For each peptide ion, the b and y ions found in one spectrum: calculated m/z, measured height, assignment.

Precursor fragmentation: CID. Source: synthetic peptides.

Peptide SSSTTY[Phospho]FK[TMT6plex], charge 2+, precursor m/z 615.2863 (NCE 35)
262.103|20 <b3>
363.151|30 <b4>
376.276|400 <y1>
434.214|170 <y4^2>
464.199|60 <b5>
484.738|519 <y5^2>
523.344|999 <y2>
528.254|350 <y6^2>
707.228|200 <b6>
766.374|579 <y3>
854.297|110 <b7>
867.422|380 <y4>
968.469|80 <y5>
1055.501|50 <y6>

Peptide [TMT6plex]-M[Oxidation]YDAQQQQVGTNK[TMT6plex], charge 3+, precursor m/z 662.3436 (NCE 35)
376.276|200 <y1>
377.206|30 <b1>
438.261|30 <y6^2>
490.319|230 <y2>
502.290|30 <y7^2>
540.269|60 <b2>
566.320|60 <y8^2>
591.366|170 <y3>
630.349|390 <y9^2>
648.388|999 <y4>
655.296|110 <b3>
723.381|10 <y11^2>
726.333|50 <b4>
747.456|300 <y5>
854.392|140 <b5>
875.515|130 <y6>
982.450|80 <b6>
1003.573|50 <y7>
1110.509|40 <b7>

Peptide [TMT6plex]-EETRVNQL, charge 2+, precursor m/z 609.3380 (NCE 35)
359.213|300 <b1>
373.206|233 <b4^2>
374.203|33 <y3>
422.740|33 <b5^2>
430.235|67 <y7^2>
479.761|366 <b6^2>
488.255|999 <b2>
543.791|533 <b7^2>
589.303|166 <b3>
629.373|67 <y5>
730.421|966 <y6>
745.404|33 <b4>
844.473|33 <b5>
859.463|300 <y7>
958.516|33 <b6>

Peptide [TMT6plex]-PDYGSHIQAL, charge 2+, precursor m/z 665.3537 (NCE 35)
331.198|30 <y3>
442.250|90 <b2>
443.716|180 <b6^2>
444.282|70 <y4>
444.732|20 <y8^2>
500.258|180 <b7^2>
564.288|999 <b8^2>
581.341|30 <y5>
599.806|729 <b9^2>
605.313|20 <b3>
749.367|40 <b5>
886.426|140 <b6>
888.457|50 <y8>
999.510|230 <b7>

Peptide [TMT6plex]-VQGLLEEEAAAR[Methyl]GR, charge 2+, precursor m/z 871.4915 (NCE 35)
329.239|260 <b1>
372.709|20 <y7^2>
402.257|40 <y3>
457.297|310 <b2>
473.294|40 <y4>
501.752|20 <y9^2>
514.319|190 <b3>
544.331|40 <y5>
558.294|20 <y10^2>
614.836|40 <y11^2>
615.369|320 <y6>
627.403|470 <b4>
643.347|130 <y12^2>
707.376|140 <y13^2>
740.487|539 <b5>
744.411|320 <y7>
755.925|250 <b12^2>
784.436|999 <b13^2>
873.454|10 <y8>
998.572|579 <b7>
1002.496|80 <y9>
1115.580|60 <y10>
1127.615|649 <b8>
1198.652|180 <b9>
1228.664|70 <y11>
1269.689|270 <b10>
1285.686|100 <y12>
1340.726|160 <b11>
1413.745|90 <y13>
1510.843|170 <b12>
1567.864|260 <b13>

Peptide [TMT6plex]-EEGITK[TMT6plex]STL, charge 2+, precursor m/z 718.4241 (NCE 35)
359.213|410 <b1>
488.255|659 <b2>
539.321|10 <y8^2>
545.277|340 <b3>
558.837|689 <b6^2>
602.353|789 <b7^2>
652.877|789 <b8^2>
658.361|430 <b4>
677.440|250 <y4>
759.409|180 <b5>
778.487|579 <y5>
891.571|140 <y6>
948.593|999 <y7>
1077.635|629 <y8>
1116.667|20 <b6>

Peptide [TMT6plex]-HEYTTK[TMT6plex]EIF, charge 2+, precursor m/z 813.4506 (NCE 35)
367.229|130 <b1>
496.272|170 <b2>
609.848|210 <b6^2>
630.340|20 <y8^2>
659.335|100 <b3>
674.369|999 <b7^2>
730.911|669 <b8^2>
760.383|60 <b4>
765.471|60 <y4>
861.430|20 <b5>
866.518|80 <y5>
967.566|110 <y6>
1130.630|250 <y7>
1259.672|190 <y8>

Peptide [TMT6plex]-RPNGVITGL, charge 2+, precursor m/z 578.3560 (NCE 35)
189.123|40 <y2>
290.171|90 <y3>
327.698|50 <b4^2>
377.232|210 <b5^2>
386.271|90 <b1>
403.255|30 <y4>
433.774|360 <b6^2>
483.324|60 <b2>
484.298|509 <b7^2>
502.324|20 <y5>
512.809|999 <b8^2>
559.345|90 <y6>
597.367|20 <b3>
654.388|20 <b4>
753.457|180 <b5>
770.441|70 <y8>
866.541|260 <b6>
967.589|40 <b7>
1024.610|40 <b8>

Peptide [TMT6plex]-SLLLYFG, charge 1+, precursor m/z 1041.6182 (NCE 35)
317.202|70 <b1>
430.286|290 <b2>
499.255|10 <y4>
543.370|729 <b3>
612.339|30 <y5>
656.454|999 <b4>
725.423|20 <y6>
819.518|909 <b5>
966.586|410 <b6>

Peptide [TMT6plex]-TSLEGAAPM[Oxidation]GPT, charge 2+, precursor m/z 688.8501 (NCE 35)
217.118|10 <y2>
274.140|20 <y3>
331.218|10 <b1>
518.228|889 <y5>
531.334|20 <b3>
589.265|200 <y6>
660.302|70 <y7>
717.324|40 <y8>
788.435|250 <b6>
846.366|20 <y9>
859.472|999 <b7>
1103.560|70 <b9>
1160.582|50 <b10>

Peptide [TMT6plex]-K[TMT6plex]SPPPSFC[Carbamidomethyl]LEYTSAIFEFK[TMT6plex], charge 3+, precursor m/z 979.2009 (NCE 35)
376.276|190 <y1>
386.260|10 <b3^2>
523.344|260 <y2>
526.829|10 <b6^2>
586.332|30 <y8^2>
587.428|70 <b1>
600.363|50 <b7^2>
652.387|220 <y3>
667.863|30 <y9^2>
674.460|130 <b2>
680.378|140 <b8^2>
732.385|50 <y10^2>
736.920|240 <b9^2>
771.513|20 <b3>
788.927|30 <y11^2>
799.455|919 <y4>
801.442|999 <b10^2>
868.566|110 <b4>
882.973|819 <b11^2>
912.539|539 <y5>
933.497|729 <b12^2>
942.476|60 <y13^2>
965.618|20 <b5>
983.576|60 <y6>
985.992|10 <y14^2>
1012.532|490 <b14^2>
1052.651|100 <b6>
1069.074|979 <b15^2>
1070.608|509 <y7>
1083.045|30 <y16^2>
1131.571|130 <y17^2>
1142.608|310 <b16^2>
1171.656|350 <y8>
1175.087|30 <y18^2>
1199.719|50 <b7>
1207.129|210 <b17^2>
1280.664|230 <b18^2>
1334.719|140 <y9>
1359.750|40 <b8>
1463.762|60 <y10>
1472.834|20 <b9>
1576.846|10 <y11>
1601.876|30 <b10>
1764.939|20 <b11>